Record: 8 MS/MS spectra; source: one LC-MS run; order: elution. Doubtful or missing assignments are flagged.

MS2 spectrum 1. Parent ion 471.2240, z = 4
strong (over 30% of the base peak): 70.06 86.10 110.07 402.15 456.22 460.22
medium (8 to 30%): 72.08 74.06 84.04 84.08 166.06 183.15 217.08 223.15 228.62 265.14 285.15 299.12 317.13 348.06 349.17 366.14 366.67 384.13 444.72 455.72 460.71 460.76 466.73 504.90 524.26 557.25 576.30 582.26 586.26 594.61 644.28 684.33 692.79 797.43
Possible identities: no reliable match

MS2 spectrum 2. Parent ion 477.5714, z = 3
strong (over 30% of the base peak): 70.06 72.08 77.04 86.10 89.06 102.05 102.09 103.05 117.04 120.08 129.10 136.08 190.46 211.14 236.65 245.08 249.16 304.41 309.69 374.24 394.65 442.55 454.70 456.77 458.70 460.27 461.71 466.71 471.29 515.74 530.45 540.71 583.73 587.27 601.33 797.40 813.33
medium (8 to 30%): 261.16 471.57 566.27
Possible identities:
1. KVDEDE[-18.0106]DFPLNK [20%]
2. KVDEDED[-18.0106]FPLNK [15%]
Localization is not certain.
Fragment annotation, assuming the first: 813.33 b7 | 102.05 E immonium | 70.06 P immonium | 120.08 F immonium | 471.29 y4 | 211.14 b2-NH3 | 309.69 y5^2 | 374.24 y3 | 86.10 L/I immonium | 72.08 V immonium | 601.33 y5-NH3 | 587.27 b5 | 471.57 precursor-H2O^3 | 261.16 y2

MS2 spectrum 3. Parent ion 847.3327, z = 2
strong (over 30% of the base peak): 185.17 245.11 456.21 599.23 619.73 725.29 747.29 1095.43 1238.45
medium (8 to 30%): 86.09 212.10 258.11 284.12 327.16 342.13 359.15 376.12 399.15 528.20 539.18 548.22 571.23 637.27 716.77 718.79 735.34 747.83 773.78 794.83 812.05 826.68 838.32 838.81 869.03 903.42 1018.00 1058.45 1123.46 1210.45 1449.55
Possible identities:
1. AEGPEDPEIFDPNPE + a calcium ion in place of two protons (+37.947 Da) (site open) [40%]
Fragment annotation: 245.11 y2 | 456.21 y4 | 1238.45 b11 | 1095.43 y9 | 599.23 b6 | 838.81 precursor-NH3^2 | 399.15 GPED internal | 1210.45 y10 | 838.32 precursor-H2O^2 | 359.15 y3 | 342.13 y3-NH3 | 86.09 L/I immonium | 212.10 PN internal | 258.11 b3 | 1449.55 b13

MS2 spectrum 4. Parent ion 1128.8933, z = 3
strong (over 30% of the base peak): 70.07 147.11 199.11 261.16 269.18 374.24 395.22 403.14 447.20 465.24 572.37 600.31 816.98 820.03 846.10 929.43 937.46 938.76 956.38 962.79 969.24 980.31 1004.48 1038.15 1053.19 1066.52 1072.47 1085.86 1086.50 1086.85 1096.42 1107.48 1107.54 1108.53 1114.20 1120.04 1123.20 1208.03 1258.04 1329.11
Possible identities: no reliable match

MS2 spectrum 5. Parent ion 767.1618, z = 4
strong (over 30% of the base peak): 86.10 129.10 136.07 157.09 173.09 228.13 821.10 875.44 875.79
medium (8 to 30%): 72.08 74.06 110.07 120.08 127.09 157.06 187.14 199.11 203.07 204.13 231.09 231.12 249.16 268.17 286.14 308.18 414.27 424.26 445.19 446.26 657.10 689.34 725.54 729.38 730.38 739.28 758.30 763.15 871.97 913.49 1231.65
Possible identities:
1. GVATLYPET[+27.9949]IHIVTLADTGVEKPADLEGK [15%]
2. GVATLYPETIHIVT[+27.9949]LADTGVEKPADLEGK [5%]
3. GVATLYPETIHIVTLADT[+27.9949]GVEKPADLEGK [5%]
Localization is not certain.
Fragment annotation, assuming the first: 86.10 L/I immonium | 136.07 Y immonium | 129.10 a2 | 821.10 y23^3 | 157.09 b2 | 228.13 b3 | 875.44 y24^3 | 204.13 y2 | 446.26 y4 | 72.08 V immonium | 424.26 b5-H2O | 110.07 H immonium | 729.38 y7 | 286.14 GVE internal | 871.97 y17^2 | 74.06 y1^2

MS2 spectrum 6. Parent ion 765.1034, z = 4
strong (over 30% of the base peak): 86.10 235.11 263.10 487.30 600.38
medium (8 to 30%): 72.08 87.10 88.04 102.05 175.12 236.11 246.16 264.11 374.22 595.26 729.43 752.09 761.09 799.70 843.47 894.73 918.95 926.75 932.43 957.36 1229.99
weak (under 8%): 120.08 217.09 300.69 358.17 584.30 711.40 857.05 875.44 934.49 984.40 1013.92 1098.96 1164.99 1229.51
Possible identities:
1. DFLDGLPEALEEYHDMITSNEILQAR, carrying a calcium ion in place of two protons (+37.947 Da) at an undetermined site [40%]
Fragment annotation: 86.10 L/I immonium | 235.11 a2 | 263.10 b2 | 487.30 y4 | 600.38 y5 | 374.22 y3 | 894.73 y23^3 | 102.05 E immonium | 799.70 y20^3 | 246.16 y2 | 175.12 y1 | 729.43 y6 | 932.43 y24^3 | 843.47 y7 | 1229.51 b21^2 | 300.69 y5^2 | 1013.92 b17^2 | 120.08 F immonium | 711.40 y6-H2O | 358.17 b3-H2O | 1164.99 b20^2 | 1098.96 b19-H2O^2

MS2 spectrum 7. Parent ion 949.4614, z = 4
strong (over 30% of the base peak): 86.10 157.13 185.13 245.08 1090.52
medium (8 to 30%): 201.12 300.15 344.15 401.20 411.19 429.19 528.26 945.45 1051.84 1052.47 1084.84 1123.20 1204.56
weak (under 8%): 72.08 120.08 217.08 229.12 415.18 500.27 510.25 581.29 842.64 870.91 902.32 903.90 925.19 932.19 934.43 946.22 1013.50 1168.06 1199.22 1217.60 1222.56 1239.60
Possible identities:
1. ALDEVNDGFEELKEYIAGQVALIGTNDNPFALYK plus a calcium ion in place of two protons (+37.947 Da), site not determined [40%]
Fragment annotation: 157.13 a2 | 86.10 L/I immonium | 185.13 b2 | 245.08 DE internal | 300.15 b3 | 429.19 b4 | 945.45 y25^3 | 411.19 b4-H2O | 1051.84 y28^3 | 201.12 LD-CO internal | 528.26 b5 | 1013.50 y27^3 | 72.08 V immonium | 229.12 LD internal | 1239.60 y11 | 120.08 F immonium | 500.27 a5 | 510.25 b5-H2O | 1168.06 y21^2 | 1222.56 y11-NH3

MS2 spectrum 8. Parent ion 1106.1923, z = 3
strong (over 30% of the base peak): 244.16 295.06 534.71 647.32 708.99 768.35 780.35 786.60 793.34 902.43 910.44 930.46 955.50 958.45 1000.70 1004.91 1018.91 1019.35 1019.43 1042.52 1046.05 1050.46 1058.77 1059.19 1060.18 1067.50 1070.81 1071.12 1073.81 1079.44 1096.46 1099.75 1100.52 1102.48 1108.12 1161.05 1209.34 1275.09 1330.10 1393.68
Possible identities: unknown

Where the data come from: The sample under study is from Haloferax mediterranei ATCC 33500. Recorded for this sample: strain: R-4 (ATCC 33500); material: membrane fraction (detergent micelles); genotype: wild type; treatment: anaerobic with 50 mM nitrate (denitrifying); time: 6 days anaerobic incubation; medium: 20% salt water with 0.5% yeast extract; extract: Triton X-100 solubilised membrane proteins; method: reversed-phase peptide LC, positive ESI QTOF, Auto MS/MS. Digested with trypsin. The technique used to fragment the peptides was CID.